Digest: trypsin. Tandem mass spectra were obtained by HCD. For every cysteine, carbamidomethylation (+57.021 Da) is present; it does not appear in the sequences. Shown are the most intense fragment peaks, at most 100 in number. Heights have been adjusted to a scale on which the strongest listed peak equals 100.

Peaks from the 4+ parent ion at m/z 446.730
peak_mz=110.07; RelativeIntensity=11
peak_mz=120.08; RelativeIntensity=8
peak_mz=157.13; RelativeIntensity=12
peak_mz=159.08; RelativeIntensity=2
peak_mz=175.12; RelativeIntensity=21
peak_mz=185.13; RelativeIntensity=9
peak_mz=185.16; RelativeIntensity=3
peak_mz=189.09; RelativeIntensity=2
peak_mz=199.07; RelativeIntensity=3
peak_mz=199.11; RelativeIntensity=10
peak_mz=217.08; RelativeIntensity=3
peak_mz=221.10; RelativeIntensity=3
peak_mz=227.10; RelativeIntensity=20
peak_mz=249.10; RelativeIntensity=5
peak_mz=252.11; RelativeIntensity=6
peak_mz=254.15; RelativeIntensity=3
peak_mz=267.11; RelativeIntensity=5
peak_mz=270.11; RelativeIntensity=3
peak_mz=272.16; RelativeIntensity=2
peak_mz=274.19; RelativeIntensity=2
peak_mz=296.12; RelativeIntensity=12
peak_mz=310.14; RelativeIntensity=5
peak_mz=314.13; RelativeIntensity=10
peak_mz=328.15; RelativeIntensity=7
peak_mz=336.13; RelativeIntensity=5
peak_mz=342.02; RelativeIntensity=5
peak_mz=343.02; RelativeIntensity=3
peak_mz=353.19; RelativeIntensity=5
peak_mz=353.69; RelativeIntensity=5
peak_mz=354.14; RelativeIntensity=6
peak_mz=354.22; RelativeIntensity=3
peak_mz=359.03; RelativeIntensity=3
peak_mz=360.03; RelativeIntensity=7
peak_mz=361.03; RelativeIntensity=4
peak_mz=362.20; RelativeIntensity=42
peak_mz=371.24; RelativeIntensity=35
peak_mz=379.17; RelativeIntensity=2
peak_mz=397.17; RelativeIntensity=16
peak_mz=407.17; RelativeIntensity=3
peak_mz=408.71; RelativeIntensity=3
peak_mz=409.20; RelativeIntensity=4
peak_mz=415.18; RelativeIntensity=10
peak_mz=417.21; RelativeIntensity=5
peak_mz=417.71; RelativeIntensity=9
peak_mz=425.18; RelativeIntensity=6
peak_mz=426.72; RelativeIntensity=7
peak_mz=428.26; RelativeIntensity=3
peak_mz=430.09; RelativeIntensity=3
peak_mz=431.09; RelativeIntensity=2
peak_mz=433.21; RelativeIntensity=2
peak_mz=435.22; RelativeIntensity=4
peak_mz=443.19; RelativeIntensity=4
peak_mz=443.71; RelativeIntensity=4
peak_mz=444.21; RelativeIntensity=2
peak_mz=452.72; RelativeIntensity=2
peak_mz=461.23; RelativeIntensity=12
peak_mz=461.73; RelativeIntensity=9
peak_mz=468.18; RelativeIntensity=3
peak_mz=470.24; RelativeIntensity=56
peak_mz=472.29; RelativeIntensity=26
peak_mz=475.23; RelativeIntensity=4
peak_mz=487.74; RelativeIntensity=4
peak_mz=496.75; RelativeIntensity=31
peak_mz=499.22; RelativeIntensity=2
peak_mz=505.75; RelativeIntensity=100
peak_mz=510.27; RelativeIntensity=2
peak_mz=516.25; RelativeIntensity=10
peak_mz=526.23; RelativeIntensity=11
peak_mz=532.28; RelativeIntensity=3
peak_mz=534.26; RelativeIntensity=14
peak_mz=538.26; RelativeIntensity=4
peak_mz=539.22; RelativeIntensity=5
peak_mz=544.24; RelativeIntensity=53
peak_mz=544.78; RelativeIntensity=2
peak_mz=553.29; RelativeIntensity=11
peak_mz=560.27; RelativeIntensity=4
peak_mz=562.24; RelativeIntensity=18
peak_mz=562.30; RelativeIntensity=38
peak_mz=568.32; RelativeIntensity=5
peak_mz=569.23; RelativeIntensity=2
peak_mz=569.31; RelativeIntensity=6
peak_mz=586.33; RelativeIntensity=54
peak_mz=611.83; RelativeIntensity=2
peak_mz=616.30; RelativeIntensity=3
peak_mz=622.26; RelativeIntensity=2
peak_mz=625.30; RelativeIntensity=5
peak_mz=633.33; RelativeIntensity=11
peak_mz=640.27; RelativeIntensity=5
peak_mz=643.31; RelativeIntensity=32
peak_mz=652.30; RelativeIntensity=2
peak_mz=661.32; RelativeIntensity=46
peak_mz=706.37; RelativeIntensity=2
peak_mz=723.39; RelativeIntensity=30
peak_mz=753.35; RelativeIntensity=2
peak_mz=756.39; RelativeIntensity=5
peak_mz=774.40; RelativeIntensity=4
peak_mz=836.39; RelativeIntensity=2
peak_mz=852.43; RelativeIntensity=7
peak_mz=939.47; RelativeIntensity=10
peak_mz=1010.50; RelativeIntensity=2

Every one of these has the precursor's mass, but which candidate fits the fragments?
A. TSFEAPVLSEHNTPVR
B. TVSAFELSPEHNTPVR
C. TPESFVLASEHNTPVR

Option: C; peptide: TPESFVLASEHNTPVR. Matching the b and y ions to the spectrum gives 12 for A, 9 for B and 20 for C.

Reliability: high, 99%
What each peak is: 175.12 y1 +R, 274.19 y2 +V, 371.24 y3 +P, 472.29 y4 +T, 586.33 y5 +N, 723.39 y6 +H, 362.20 y6²⁺, 852.43 y7 +E, 426.72 y7²⁺, 939.47 y8 +S, 470.24 y8²⁺, 1010.50 y9 +A, 505.75 y9²⁺, 562.30 y10²⁺ +L, 611.83 y11²⁺ +V, 199.11 b2 +TP, 328.15 b3 +E, 415.18 b4 +S, 661.32 b6 +FV, 774.40 b7 +L, 568.32 y5-H2O, 569.31 y5-NH3, 706.37 y6-NH3, 353.19 y6-H2O²⁺, 353.69 y6-NH3²⁺, 417.71 y7-H2O²⁺, 461.23 y8-H2O²⁺, 496.75 y9-H2O²⁺, 553.29 y10-H2O²⁺, 310.14 b3-H2O, 397.17 b4-H2O, 544.24 b5-H2O, 643.31 b6-H2O, 756.39 b7-H2O, 633.33 a6, 157.13 int LA-CO, 159.08 int AS, 185.13 int LA, 189.09 int ES-CO, 199.07 int ES-H2O, 217.08 int ES, 227.10 int PE, 249.10 int EH-H2O, 252.11 int HN, 254.15 int LAS-H2O, 267.11 int EH, 272.16 int LAS, 296.12 int PES-H2O, 314.13 int PES, 354.14 int SEH, 425.18 int ASEH, 468.18 int SEHN, 560.27 int PESFV, 110.07 imm. H, 120.08 imm. F